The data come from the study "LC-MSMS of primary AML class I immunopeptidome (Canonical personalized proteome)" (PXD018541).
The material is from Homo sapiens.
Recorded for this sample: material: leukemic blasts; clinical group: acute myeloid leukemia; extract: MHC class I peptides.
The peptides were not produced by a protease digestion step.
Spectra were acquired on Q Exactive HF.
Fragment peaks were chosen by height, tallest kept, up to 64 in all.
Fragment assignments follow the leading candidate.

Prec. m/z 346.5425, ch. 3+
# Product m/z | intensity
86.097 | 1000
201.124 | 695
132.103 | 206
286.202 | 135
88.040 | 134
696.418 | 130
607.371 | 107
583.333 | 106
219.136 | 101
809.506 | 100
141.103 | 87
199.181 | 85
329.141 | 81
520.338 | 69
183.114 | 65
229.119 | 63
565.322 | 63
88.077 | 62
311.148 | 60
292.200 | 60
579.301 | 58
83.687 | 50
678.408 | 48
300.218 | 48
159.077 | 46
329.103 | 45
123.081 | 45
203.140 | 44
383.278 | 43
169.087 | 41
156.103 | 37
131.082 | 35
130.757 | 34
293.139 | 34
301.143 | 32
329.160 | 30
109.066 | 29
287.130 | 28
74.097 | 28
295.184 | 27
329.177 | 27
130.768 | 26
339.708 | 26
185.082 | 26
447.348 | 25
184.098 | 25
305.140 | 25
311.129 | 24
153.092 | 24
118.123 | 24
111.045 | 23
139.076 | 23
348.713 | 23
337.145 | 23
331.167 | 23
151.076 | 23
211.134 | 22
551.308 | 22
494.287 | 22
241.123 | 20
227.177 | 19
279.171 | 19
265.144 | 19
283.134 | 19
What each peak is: 132.103 is y1, 203.140 is y2, 583.333 is y5, 696.418 is y6, 348.713 is y6++, 809.506 is y7, 229.119 is b2, 565.322 is y5-H2O, 678.408 is y6-H2O, 339.708 is y6-H2O++, 88.040 is a1, 201.124 is a2, 131.082 is internal SA-CO, 159.077 is internal SA, 199.181 is internal LL-CO, 227.177 is internal LL, 383.278 is internal LLR, 494.287 is internal LRHS, 520.338 is internal LLRH, 86.097 is immonium L/I
Candidates:
- DLLLRHSAL, 98%
Modifications: none; Formula: C46H80N14O13; Theoretical neutral mass: 1036.6029 Da; Error: +2.6 ppm; Cleavages seen: 5 of 8; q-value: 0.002; Source protein: Ubiquitin carboxyl-terminal hydrolase 24 (USP24, Q9UPU5); Residues: 2301-2309; Taxon: Homo sapiens; Precursor neutral mass: 1036.606 Da; Stretches of unproven order: D1-L2, R5-S7